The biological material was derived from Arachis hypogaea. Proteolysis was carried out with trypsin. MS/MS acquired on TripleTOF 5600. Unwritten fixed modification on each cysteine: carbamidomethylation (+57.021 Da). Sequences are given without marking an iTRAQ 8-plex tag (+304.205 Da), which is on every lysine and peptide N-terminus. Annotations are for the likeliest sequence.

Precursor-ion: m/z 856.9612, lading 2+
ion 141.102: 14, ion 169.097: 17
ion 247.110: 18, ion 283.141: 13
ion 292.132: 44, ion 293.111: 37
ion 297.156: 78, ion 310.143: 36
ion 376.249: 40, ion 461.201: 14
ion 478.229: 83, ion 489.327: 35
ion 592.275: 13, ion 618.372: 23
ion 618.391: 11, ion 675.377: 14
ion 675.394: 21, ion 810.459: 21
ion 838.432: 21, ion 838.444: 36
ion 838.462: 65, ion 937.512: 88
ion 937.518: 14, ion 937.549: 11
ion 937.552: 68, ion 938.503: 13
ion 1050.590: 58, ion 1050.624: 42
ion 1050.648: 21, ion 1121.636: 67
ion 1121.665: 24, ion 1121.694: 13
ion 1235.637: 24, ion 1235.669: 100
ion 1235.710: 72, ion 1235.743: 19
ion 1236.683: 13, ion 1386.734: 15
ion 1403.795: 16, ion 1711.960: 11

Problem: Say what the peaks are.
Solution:
m/z 310.143: y2
m/z 478.229: y4
m/z 592.275: y5
m/z 376.249: b1
m/z 489.327: b2
m/z 618.372: b3
m/z 675.394: b4
m/z 838.462: b5
m/z 937.518: b6
m/z 1050.624: b7
m/z 1121.665: b8
m/z 1235.710: b9
m/z 1403.795: b11
m/z 292.132: y2-H2O
m/z 293.111: y2-NH3
m/z 461.201: y4-NH3
m/z 1386.734: b11-NH3
m/z 141.102: internal PA-CO
m/z 169.097: internal PA
m/z 283.141: internal ANP
m/z 297.156: internal PAQ

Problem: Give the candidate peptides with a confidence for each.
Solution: AIEGYVLANPAQY (confidence 99%)

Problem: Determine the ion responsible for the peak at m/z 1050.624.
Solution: m/z 1050.624 corresponds to b7, i.e. the first 7 residues (AIEGYVL), charge 1+.

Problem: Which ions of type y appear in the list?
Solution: y2, y4 and y5.

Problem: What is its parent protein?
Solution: Bet v I/Major latex protein domain-containing protein (Ahy_B01g055429, A0A445AWB9), residues 241 to 253.